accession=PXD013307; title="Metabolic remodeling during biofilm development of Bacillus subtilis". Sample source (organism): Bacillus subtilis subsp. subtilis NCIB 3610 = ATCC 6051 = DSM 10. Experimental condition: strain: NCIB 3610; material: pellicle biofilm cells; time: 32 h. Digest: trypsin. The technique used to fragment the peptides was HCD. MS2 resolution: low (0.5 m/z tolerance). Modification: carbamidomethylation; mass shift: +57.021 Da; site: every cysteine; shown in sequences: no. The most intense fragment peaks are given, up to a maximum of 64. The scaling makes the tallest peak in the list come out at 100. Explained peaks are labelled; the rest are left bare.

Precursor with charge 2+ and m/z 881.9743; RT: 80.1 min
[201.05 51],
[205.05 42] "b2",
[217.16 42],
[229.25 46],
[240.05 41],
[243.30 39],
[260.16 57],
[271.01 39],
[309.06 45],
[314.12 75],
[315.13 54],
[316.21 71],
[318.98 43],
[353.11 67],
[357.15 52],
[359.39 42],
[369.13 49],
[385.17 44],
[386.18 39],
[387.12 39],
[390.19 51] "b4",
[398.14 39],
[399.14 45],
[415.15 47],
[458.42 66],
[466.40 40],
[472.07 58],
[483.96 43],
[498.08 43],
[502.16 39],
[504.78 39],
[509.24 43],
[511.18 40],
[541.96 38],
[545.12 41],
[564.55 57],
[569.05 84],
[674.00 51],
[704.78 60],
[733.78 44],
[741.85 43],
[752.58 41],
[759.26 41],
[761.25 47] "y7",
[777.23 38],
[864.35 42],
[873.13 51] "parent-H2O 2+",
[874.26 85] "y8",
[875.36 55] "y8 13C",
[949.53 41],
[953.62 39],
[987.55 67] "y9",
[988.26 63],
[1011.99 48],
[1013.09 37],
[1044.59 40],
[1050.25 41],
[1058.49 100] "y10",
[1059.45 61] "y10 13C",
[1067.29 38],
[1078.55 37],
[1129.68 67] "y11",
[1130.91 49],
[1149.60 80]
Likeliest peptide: GM[+15.9949]ANPFAAILSAAMLLR [very strong]
Formula: C78H131N21O21S2 | Calculated mass: 1761.9270 Da | Error: +4.0 ppm | Matched intensity: 20% | Cleavages seen: 7 of 16 | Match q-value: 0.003 | Stretches of unproven order: G1-M2, A3-N4, P5-F6, S11-R17